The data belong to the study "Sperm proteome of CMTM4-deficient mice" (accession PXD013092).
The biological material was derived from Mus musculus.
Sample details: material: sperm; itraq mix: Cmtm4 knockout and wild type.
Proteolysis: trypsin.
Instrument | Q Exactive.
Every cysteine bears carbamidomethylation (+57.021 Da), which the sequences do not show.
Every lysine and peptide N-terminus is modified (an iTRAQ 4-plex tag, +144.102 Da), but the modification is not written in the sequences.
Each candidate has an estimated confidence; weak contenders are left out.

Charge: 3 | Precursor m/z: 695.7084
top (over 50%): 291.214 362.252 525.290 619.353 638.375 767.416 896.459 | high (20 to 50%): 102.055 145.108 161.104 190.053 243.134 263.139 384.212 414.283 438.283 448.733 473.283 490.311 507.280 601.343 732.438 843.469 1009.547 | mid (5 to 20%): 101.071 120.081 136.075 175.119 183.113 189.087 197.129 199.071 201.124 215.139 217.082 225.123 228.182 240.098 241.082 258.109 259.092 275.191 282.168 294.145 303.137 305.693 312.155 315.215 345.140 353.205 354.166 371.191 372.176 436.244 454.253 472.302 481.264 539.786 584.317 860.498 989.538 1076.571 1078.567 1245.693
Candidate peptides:
1. HATALEELSEQLEQAK | 99%
Modifications: only the fixed ones; Precursor error: +1.9 ppm; Matched intensity: 78%; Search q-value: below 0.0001; Organism: Mus musculus; Precursor neutral mass: 2084.103 Da
Fragment assignments:
m/z 291.214: y1
m/z 362.252: y2
m/z 490.311: y3
m/z 619.353: y4
m/z 732.438: y5
m/z 860.498: y6
m/z 989.538: y7
m/z 1076.571: y8
m/z 282.168: b1
m/z 353.205: b2
m/z 454.253: b3
m/z 525.290: b4
m/z 638.375: b5
m/z 767.416: b6
m/z 384.212: b6(2+)
m/z 896.459: b7
m/z 448.733: b7(2+)
m/z 1009.547: b8
m/z 472.302: y3-H2O
m/z 473.283: y3-NH3
m/z 601.343: y4-H2O
m/z 843.469: y6-NH3
m/z 436.244: b3-H2O
m/z 507.280: b4-H2O
m/z 1078.567: b9-H2O
m/z 539.786: b9-H2O(2+)
m/z 183.113: int. LS-H2O
m/z 189.087: int. SE-CO
m/z 199.071: int. SE-H2O
m/z 201.124: int. LS
m/z 215.139: int. LE-CO
m/z 217.082: int. SE
m/z 225.123: int. LE-H2O
m/z 240.098: int. EQ-H2O
m/z 241.082: int. EE-H2O
m/z 243.134: int. LE
m/z 258.109: int. EQ
m/z 259.092: int. EE
m/z 345.140: int. SEQ
m/z 354.166: int. LEE-H2O
m/z 371.191: int. EQL
m/z 372.176: int. LEE
m/z 101.071: immonium Q
m/z 102.055: immonium E
m/z 145.108: whole tag